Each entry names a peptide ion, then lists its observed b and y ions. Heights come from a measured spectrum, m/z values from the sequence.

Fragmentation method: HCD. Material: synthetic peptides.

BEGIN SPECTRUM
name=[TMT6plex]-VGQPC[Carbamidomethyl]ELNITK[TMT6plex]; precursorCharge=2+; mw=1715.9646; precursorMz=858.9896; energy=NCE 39
m/z	Intensity (%)	ion
1388.740	6	y10
1341.703	2	b10
1331.719	1	y9
1240.656	5	b9
1203.661	28	y8
1127.572	14	b8
1106.608	4	y7
1013.529	8	b7
946.577	5	y6
900.445	15	b6
817.534	13	y5
771.402	6	b5
704.450	22	y4
611.371	2	b4
602.334	2	y8 2+
590.407	18	y3
514.319	100	b3
477.323	58	y2
386.260	59	b2
376.276	55	y1
329.239	64	b1
END SPECTRUM

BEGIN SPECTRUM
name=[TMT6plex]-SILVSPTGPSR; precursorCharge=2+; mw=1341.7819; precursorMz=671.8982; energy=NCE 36
m/z	Intensity (%)	ion
1026.594	46	y10
984.593	25	b8
927.571	20	b7
913.510	71	y9
800.426	58	y8
729.471	85	b5
701.358	61	y7
642.439	88	b4
614.326	34	y6
543.370	100	b3
430.286	68	b2
416.225	15	y4
359.204	11	y3
317.202	75	b1
175.119	41	y1
END SPECTRUM

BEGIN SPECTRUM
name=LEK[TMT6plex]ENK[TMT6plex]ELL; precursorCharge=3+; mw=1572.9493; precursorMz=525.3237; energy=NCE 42
m/z	Intensity (%)	ion
974.572	12	y6
845.529	27	y5
843.477	19	b5
731.486	38	y4
730.940	27	y8 2+
729.434	31	b4
721.935	13	b8 2+
666.419	56	y7 2+
665.393	85	b7 2+
600.871	92	b6 2+
600.392	85	b3
300.700	38	b3 2+
245.186	31	y2
243.134	100	b2
132.102	50	y1
END SPECTRUM

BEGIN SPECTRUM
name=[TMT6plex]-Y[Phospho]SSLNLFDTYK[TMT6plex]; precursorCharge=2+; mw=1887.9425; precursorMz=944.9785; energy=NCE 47
m/z	Intensity (%)	ion
1249.570	4	b8
1015.566	3	y6
987.475	7	b6
902.482	7	y5
874.391	66	b5
760.348	18	b4
755.414	9	y4
647.264	43	b3
640.387	36	y3
560.232	42	b2
539.339	33	y2
473.200	98	b1
376.276	100	y1
END SPECTRUM